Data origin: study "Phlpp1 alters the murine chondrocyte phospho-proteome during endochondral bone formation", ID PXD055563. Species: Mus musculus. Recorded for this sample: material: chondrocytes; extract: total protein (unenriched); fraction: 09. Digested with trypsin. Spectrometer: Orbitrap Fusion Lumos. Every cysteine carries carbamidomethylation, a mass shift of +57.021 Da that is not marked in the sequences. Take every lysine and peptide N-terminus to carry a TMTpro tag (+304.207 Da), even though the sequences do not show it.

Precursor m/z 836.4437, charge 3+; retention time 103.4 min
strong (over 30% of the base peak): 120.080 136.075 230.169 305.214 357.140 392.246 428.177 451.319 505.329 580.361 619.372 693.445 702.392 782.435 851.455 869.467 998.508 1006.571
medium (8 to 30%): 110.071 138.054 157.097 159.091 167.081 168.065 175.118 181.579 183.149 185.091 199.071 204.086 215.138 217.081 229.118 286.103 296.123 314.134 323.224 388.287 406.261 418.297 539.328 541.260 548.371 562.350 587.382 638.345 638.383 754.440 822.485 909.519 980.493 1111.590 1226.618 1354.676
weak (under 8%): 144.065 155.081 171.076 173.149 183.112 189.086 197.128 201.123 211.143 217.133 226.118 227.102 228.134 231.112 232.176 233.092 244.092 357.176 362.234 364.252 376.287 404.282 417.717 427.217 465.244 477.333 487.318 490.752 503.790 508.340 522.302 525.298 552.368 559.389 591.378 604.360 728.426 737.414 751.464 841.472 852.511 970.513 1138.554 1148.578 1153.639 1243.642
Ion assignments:
F immonium 120.080
Y immonium 136.075
internal PS-CO 157.097
internal PS-H2O 167.081
internal PS 185.091
internal SE-CO 189.086
internal SE-H2O 199.071
internal LD-CO 201.123
internal SE 217.081
internal IN 228.134
internal LD 229.118
internal DQ 244.092
internal PSE-H2O 296.123
tag ion 305.214
internal PSE 314.134
internal LDQ 357.176
a1+ 364.252
b1+ 392.246
internal PSEL 427.217
y1+ 451.319
a2+ 477.333
b2-H2O+ 487.318
y6++ 503.790
b2+ 505.329
y2-H2O+ 562.350
y2+ 580.361
a3+ 591.378
b3+ 619.372
y3+ 693.445
a4+ 754.440
b4+ 782.435
y4+ 822.485
a5+ 841.472
b5-H2O+ 851.455
b5+ 869.467
y5+ 909.519
a6+ 970.513
b6-H2O+ 980.493
b6+ 998.508
y6+ 1006.571
b7+ 1111.590
y7+ 1153.639
b8+ 1226.618
b9+ 1354.676
Likeliest peptide: SINYSELDQFPSELEK (0.99)
Mods: only the fixed ones; Chemical formula: C100[13C]14H177N21[15N]4O37; Share of listed intensity explained: 61%; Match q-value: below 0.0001; Protein: Lymphocyte-specific helicase (Hells, Q60848); Position in protein: 498-513; Taxon: Mus musculus; Stretches of unproven order: none